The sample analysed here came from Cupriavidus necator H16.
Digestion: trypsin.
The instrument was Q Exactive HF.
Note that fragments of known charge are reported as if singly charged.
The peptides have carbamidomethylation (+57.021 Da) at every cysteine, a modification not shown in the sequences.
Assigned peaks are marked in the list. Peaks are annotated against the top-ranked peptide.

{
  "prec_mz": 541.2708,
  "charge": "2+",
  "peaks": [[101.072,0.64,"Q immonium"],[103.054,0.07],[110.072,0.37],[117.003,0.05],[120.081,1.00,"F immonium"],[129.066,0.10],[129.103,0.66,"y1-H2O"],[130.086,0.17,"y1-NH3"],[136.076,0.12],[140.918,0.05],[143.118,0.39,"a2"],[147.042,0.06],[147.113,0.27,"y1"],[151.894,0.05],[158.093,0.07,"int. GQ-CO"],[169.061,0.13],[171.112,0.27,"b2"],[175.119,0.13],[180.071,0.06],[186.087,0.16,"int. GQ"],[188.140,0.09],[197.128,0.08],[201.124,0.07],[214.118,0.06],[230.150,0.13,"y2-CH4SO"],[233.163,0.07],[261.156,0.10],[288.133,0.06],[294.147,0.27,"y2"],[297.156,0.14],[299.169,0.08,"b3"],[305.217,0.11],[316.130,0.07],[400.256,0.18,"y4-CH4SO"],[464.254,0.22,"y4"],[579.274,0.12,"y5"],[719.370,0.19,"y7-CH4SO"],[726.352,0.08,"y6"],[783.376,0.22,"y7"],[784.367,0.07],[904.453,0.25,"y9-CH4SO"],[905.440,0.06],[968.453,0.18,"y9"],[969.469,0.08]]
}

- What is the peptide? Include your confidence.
  IGQGFDGLM[Oxidation]K
ID confidence: almost certain

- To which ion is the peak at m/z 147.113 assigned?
  The annotation at m/z 147.113 is y1, which stands for the last residue (K), charge 1+.

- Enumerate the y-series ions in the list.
  y1, y2, y4, y5, y6, y7 and y9.